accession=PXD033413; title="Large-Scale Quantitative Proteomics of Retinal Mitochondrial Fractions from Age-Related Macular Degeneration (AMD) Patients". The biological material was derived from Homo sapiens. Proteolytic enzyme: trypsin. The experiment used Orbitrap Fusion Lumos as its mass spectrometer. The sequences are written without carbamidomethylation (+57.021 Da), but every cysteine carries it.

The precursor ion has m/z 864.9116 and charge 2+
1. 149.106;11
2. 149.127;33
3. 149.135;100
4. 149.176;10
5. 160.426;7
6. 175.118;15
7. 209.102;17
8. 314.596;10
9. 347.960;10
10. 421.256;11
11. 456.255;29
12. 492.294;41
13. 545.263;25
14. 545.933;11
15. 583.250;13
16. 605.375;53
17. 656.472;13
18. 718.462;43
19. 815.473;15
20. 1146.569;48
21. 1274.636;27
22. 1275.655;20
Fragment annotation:
175.118  y1
456.255  y4
583.250  b5
815.473  y7
1146.569  y10
1274.636  y11
Candidate sequences: {"ESTHQSEDVFLPSPR": "90%"}
PTMs: none; Molecular formula: C74H113N21O27; Theoretical neutral mass: 1727.8115 Da; Bond coverage: 5 of 14; From protein: Rho GTPase-activating protein 5 (ARHGAP5, Q13017); Taxon: Homo sapiens; Neutral mass: 1727.809 Da; Stretches of unproven order: E1-H4, S6-D8, V9-L11, P12-P14